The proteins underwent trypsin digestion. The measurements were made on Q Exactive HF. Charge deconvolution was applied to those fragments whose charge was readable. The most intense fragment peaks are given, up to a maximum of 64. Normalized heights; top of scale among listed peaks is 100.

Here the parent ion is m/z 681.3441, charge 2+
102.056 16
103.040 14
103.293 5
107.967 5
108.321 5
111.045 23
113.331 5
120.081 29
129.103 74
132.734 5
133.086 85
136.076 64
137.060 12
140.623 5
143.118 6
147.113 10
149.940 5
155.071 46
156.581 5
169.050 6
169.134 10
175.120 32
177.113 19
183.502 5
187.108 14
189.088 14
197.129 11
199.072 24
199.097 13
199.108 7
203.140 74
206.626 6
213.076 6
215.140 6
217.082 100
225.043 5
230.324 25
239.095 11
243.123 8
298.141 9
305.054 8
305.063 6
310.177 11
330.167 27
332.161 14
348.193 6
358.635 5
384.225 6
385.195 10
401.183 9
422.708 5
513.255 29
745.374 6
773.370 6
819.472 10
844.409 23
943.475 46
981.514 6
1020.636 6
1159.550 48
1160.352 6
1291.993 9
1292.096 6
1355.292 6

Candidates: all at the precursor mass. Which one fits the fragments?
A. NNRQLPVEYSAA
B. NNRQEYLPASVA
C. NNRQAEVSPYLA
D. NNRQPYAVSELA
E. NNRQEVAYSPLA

D = NNRQPYAVSELA. Per candidate, the matched b and y ions number 2 for A, 2 for B, 4 for C, 8 for D and 4 for E.

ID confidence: 99%
Peak assignments: y2 (203.140), b3 (385.195), b4 (513.255), b6 (773.370), b7 (844.409), b7^2 (422.708), b8 (943.475), b10 (1159.550), a6 (745.374), internal-SEL (330.167), internal-PYA (332.161), imm(E) (102.056), imm(Y) (136.076)